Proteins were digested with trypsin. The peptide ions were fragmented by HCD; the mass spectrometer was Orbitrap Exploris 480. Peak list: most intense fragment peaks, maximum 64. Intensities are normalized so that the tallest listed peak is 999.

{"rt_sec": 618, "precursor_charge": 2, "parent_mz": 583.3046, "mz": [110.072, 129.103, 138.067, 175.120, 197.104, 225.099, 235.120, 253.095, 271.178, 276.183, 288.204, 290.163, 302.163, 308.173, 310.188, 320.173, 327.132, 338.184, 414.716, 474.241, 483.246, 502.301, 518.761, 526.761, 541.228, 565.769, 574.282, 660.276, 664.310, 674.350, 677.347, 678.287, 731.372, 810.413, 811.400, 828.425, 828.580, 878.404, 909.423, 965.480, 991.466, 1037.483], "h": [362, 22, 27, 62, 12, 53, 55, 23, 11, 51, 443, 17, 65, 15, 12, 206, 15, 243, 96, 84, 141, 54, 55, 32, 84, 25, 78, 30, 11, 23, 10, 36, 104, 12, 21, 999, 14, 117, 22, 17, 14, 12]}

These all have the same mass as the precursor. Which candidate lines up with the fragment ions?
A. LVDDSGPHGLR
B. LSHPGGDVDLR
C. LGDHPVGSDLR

The answer is B. The number of matched b and y ions is 5 for A, 13 for B and 5 for C.

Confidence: 0.99
Identified fragments: {"y8": 828.425, "y2": 288.204, "imm H": 110.072, "b3": 338.184, "b3-H2O": 320.173, "y9(2+)": 483.246, "b9": 878.404, "y7": 731.372, "y8(2+)": 414.716, "int(PGGDVD)": 541.228, "y1": 175.120, "int(HP)": 235.120, "y4": 502.301, "int(SH)": 225.099, "y10(2+)": 526.761, "y6": 674.350, "y8-NH3": 811.400, "y9": 965.480, "int(PGGD)": 327.132, "a3": 310.188, "y8-H2O": 810.413, "int(SH-CO)": 197.104, "b7": 664.310, "y2-NH3": 271.178}